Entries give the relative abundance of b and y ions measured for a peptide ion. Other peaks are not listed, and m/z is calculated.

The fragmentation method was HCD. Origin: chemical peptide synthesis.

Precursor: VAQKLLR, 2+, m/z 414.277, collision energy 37
(171.113 170)(b2) (175.119 619)(y1) (265.195 48)(y4++) (288.203 325)(y2) (299.171 25)(b3) (329.224 19)(y5++) (364.742 150)(y6++) (401.287 693)(y3)
(427.266 8)(b4) (529.382 999)(y4) (540.350 23)(b5) (657.441 430)(y5) (728.478 444)(y6)

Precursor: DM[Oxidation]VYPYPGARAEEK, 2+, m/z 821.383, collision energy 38
(147.113 20)(y1) (263.070 999)(b2) (276.155 14)(y2) (362.138 368)(b3) (429.227 55)(y8++) (476.235 12)(y4) (510.759 11)(y9++) (525.201 6)(b4)
(559.285 19)(y10++) (632.336 15)(y5) (640.817 16)(y11++) (760.395 27)(y7) (857.448 307)(y8) (1020.511 66)(y9) (1117.564 695)(y10) (1280.627 101)(y11)
(1379.695 35)(y12)

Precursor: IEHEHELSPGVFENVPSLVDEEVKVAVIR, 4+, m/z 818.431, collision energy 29
(175.119 23)(y1) (243.134 10)(b2) (288.203 10)(y2) (380.193 8)(b3) (387.271 16)(y3) (388.172 5)(b6++) (444.714 12)(b7++) (458.309 45)(y4)
(488.230 45)(b8++) (509.235 13)(b4) (518.635 72)(y14+++) (521.816 11)(y9++) (536.757 6)(b9++) (557.377 35)(y5) (565.267 150)(b10++) (579.330 18)(y10++)
(614.801 139)(b11++) (628.864 23)(y11++) (646.294 25)(b5) (685.406 21)(y12++) (685.472 23)(y6) (688.336 87)(b12++) (728.922 56)(y13++) (752.857 94)(b13++)
(766.090 75)(y21+++) (775.337 43)(b6) (777.448 999)(y14++) (784.540 27)(y7) (795.100 7)(y22+++) (809.878 117)(b14++) (826.983 59)(y15++) (859.413 121)(b15++)
(884.004 74)(y16++) (888.421 74)(b7) (913.583 20)(y8) (948.525 58)(y17++) (975.453 120)(b8) (1022.060 51)(y18++) (1042.625 31)(y9) (1129.527 39)(b10)
(1157.652 62)(y10) (1228.596 74)(b11) (1256.721 26)(y11) (1375.664 12)(b12) (1456.837 8)(y13) (1504.707 6)(b13) (1553.890 35)(y14) (1717.818 6)(b15)

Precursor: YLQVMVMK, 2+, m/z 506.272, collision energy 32
(147.113 161)(y1) (277.155 262)(b2) (278.153 394)(y2) (368.198 7)(y6++) (377.222 279)(y3) (405.213 107)(b3) (424.740 19)(y7++) (504.282 29)(b4)
(508.262 358)(y4) (607.331 517)(y5) (635.322 20)(b5) (735.389 999)(y6) (848.473 326)(y7)

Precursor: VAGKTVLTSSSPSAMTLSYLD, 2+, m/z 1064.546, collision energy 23
(247.129 611)(y2) (356.229 126)(b4) (410.192 388)(y3) (457.277 218)(b5) (497.224 399)(y4) (556.345 632)(b6) (610.308 314)(y5) (669.429 999)(b7)
(709.371 297)(b15++) (711.356 340)(y6) (759.895 379)(b16++) (770.477 692)(b8) (816.437 217)(b17++) (842.396 197)(y7) (857.509 350)(b9) (859.953 420)(b18++)
(913.434 92)(y8) (941.485 228)(b19++) (944.541 283)(b10) (979.493 110)(y19++) (998.027 285)(b20++) (1031.573 868)(b11) (1097.518 969)(y10) (1184.550 205)(y11)
(1215.658 193)(b13) (1286.695 337)(b14) (1358.614 223)(y13) (1417.736 625)(b15) (1459.662 167)(y14) (1518.783 396)(b16) (1572.746 80)(y15) (1631.867 506)(b17)
(1718.899 330)(b18) (1881.963 91)(b19)

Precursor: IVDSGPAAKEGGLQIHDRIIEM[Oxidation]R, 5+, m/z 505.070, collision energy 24
(213.160 473)(b2) (322.154 41)(y2) (328.187 32)(b3) (362.522 47)(y8+++) (400.217 52)(y9+++) (417.237 48)(y6++) (442.903 34)(y10+++) (474.750 27)(y7++)
(480.598 23)(y11+++) (499.605 44)(y12+++) (518.612 44)(y13+++) (543.280 205)(y8++) (569.293 104)(b6) (598.320 195)(b13++) (599.822 251)(y9++) (604.325 108)(y15+++)
(628.004 149)(y16+++) (651.683 140)(y17+++) (663.851 225)(y10++) (684.034 715)(y18+++) (703.041 999)(y19+++) (732.051 684)(y20+++) (748.904 18)(y12++) (770.394 482)(y21+++)
(777.414 48)(y13++) (841.936 89)(y14++) (905.983 30)(y15++) (941.502 18)(y16++)

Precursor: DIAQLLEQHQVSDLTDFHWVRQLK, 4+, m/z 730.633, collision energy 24
(147.113 29)(y1) (229.118 369)(b2) (260.197 14)(y2) (300.155 123)(b3) (428.214 109)(b4) (541.298 90)(b5) (557.319 60)(y8++) (614.833 13)(y9++)
(638.338 32)(b11++) (654.382 47)(b6) (665.357 111)(y10++) (670.350 54)(y16+++) (681.854 29)(b12++) (713.036 43)(y17+++) (721.899 132)(y11++) (756.050 155)(y18+++)
(779.412 27)(y12++) (783.425 35)(b7) (793.745 385)(y19+++) (822.928 102)(y13++) (831.440 484)(y20+++) (846.434 19)(b15++) (872.462 55)(y14++) (874.126 209)(y21+++)
(897.805 999)(y22+++) (911.483 21)(b8) (936.492 51)(y15++) (1005.021 32)(y16++) (1048.542 26)(b9) (1069.051 20)(y17++) (1133.572 26)(y18++) (1246.656 15)(y20++)

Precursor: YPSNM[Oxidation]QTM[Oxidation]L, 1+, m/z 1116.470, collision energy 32
(261.123 577)(b2) (462.198 551)(b4) (609.234 999)(b5) (655.279 591)(y5) (737.292 989)(b6) (838.340 746)(b7) (953.407 647)(y8)

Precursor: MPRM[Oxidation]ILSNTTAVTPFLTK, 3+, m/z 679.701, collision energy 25
(147.113 54)(y1) (248.160 72)(y2) (303.186 20)(y5++) (323.164 47)(b5++) (353.710 31)(y6++) (361.245 47)(y3) (379.706 65)(b6++) (423.222 54)(b7++)
(438.763 11)(y8++) (480.244 102)(b8++) (489.287 34)(y9++) (508.313 26)(y4) (530.768 214)(b9++) (532.237 15)(b4) (539.811 18)(y10++) (581.291 89)(b10++)
(605.366 503)(y5) (616.810 142)(b11++) (640.348 17)(y12++) (645.321 123)(b5) (666.344 54)(b12++) (706.413 652)(y6) (716.868 55)(b13++) (758.405 242)(b6)
(805.482 817)(y7) (845.437 174)(b7) (876.519 999)(y8) (895.471 29)(b16++) (905.001 12)(y16++) (953.527 39)(y17++) (959.480 177)(b8) (977.567 536)(y9)
(1060.528 81)(b9) (1078.614 110)(y10) (1161.575 24)(b10) (1192.657 35)(y11) (1232.613 40)(b11) (1279.689 48)(y12) (1331.681 13)(b12) (1808.994 11)(y16)

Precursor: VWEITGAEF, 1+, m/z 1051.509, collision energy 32
(166.086 38)(y1) (286.155 999)(b2) (295.129 64)(y2) (366.166 25)(y3) (415.198 913)(b3) (423.187 15)(y4) (524.235 71)(y5) (528.282 67)(b4)
(629.329 46)(b5) (686.351 38)(b6) (757.388 78)(b7) (886.430 29)(b8)

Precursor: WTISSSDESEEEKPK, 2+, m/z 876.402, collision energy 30
(147.113 114)(y1) (244.166 428)(y2) (288.134 592)(b2) (372.261 161)(y3) (488.250 77)(b4) (501.303 117)(y4) (589.265 34)(y10++) (630.346 93)(y5)
(632.781 102)(y11++) (676.297 272)(y12++) (732.839 597)(y13++) (759.388 73)(y6) (783.362 270)(y14++) (846.420 222)(y7) (906.384 29)(b8) (975.463 183)(y8)
(1090.490 175)(y9) (1177.522 350)(y10) (1264.554 457)(y11) (1351.586 999)(y12) (1464.670 384)(y13) (1508.639 69)(b13) (1565.718 92)(y14)

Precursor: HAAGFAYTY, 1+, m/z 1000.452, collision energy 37
(182.081 32)(y1) (209.103 999)(b2) (280.140 149)(b3) (283.129 38)(y2) (337.162 211)(b4) (484.230 213)(b5) (555.267 120)(b6) (718.331 17)(b7)

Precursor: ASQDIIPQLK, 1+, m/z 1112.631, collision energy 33
(147.113 9)(y1) (159.076 6)(b2) (260.197 84)(y2) (287.135 15)(b3) (388.255 22)(y3) (402.162 228)(b4) (485.308 999)(y4) (515.246 214)(b5)
(598.392 81)(y5) (628.330 48)(b6) (711.476 23)(y6) (826.503 12)(y7) (853.441 16)(b8)

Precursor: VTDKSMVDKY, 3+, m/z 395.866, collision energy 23
(182.081 40)(y1) (201.123 39)(b2) (262.639 8)(y4++) (266.142 3)(b5++) (310.176 34)(y2) (328.160 5)(y5++) (331.663 3)(b6++) (425.203 49)(y3)
(435.723 61)(y7++) (493.237 257)(y8++) (502.758 7)(b9++) (524.271 50)(y4) (531.277 7)(b5) (543.760 999)(y9++) (655.312 20)(y5) (662.318 33)(b6)
(742.344 61)(y6) (870.439 15)(y7)